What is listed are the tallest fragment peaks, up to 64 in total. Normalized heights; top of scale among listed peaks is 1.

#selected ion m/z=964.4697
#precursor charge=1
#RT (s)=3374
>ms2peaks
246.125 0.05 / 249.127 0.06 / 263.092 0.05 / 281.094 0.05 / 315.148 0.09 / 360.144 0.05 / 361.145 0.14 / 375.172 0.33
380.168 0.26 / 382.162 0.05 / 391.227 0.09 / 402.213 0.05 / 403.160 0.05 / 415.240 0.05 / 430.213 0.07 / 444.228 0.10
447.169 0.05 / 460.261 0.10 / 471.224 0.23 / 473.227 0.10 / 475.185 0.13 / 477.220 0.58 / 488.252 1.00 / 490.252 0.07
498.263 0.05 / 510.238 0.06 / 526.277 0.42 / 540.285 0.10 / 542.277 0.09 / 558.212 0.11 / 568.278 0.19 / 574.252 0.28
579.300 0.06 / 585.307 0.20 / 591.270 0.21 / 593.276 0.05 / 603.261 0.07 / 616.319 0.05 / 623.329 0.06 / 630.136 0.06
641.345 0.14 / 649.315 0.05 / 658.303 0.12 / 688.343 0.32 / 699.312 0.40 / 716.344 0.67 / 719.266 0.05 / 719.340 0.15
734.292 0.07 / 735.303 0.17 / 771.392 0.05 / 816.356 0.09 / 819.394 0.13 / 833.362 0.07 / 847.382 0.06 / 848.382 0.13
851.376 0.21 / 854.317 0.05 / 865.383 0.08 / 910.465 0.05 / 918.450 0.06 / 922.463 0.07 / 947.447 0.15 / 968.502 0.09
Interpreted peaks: y2+ (249.127), y3+ (380.168), y4+ (477.220), y5+ (591.270), y7+ (851.376), b4+ (488.252), b5+ (585.307), b6+ (716.344), b7+ (847.382), b4-NH3+ (471.224), b5-NH3+ (568.278), b6-NH3+ (699.312), a4+ (460.261), a6+ (688.343), a7+ (819.394), precursor-NH3+ (947.447), internal-MM (263.092), internal-PMM (360.144), internal-PYN (375.172), internal-PYNPM (603.261), internal-PYNPMM (734.292)
Leading candidate: LPYNPMMV
Confidence: 99%
Other contenders: none found
Elemental formula: C44H69N9O11S2
Error: +6.9 ppm
Matched intensity: 58%
Backbone bonds with an ion: 6 of 7
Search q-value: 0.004
Protein: Segment polarity protein dishevelled homolog DVL-2 (DVL2, O14641)
Position in protein: 675-682

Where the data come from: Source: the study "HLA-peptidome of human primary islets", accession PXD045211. Species of origin: Homo sapiens. Sample conditions: material: pancreatic islets; clinical group: non-diabetic donor; treatment: none (untreated); extract: HLA class I-bound peptides (W6/32 immunoprecipitation). Undigested sample; no protease applied. For these measurements the instrument was timsTOF SCP.